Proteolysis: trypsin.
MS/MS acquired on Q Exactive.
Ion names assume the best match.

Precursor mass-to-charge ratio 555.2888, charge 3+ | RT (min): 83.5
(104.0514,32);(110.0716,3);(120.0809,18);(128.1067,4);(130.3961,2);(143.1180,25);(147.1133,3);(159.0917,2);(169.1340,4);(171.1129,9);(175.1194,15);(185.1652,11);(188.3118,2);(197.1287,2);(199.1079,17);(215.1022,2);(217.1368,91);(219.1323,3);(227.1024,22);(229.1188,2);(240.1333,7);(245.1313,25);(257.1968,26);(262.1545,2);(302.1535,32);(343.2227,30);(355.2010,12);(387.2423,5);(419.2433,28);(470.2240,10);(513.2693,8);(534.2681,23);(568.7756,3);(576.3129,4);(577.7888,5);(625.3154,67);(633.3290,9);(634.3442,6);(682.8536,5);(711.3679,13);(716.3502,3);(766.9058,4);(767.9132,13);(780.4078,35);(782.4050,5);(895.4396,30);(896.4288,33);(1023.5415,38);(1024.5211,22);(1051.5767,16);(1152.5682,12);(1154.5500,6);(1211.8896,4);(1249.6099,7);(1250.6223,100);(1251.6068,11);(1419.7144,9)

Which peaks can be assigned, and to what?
[(175.1194, "y1 +R"), (419.2433, "y3 +LM"), (534.2681, "y4 +D"), (633.3290, "y5 +V"), (780.4078, "y6 +F"), (895.4396, "y7 +D"), (1023.5415, "y8 +K"), (1152.5682, "y9 +E"), (1249.6099, "y10 +P"), (625.3154, "y10²⁺"), (1419.7144, "y12 +GL"), (766.9058, "y13²⁺ +L"), (245.1313, "b2 +ML"), (302.1535, "b3 +G"), (217.1368, "a2"), (143.1180, "int(LG-CO)"), (171.1129, "int(LG)"), (199.1079, "int(PE-CO)"), (215.1022, "int(VD)"), (227.1024, "int(PE)"), (229.1188, "int(DL)"), (470.2240, "int(PEKD)"), (104.0514, "M immonium"), (120.0809, "F immonium")]

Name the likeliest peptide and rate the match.
MLGLPEKDFVDLMR (near certain, 99%)

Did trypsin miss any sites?
Missed after K7; count 1.

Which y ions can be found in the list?
y1, y3, y4, y5, y6, y7, y8, y9, y10, y12 and y13.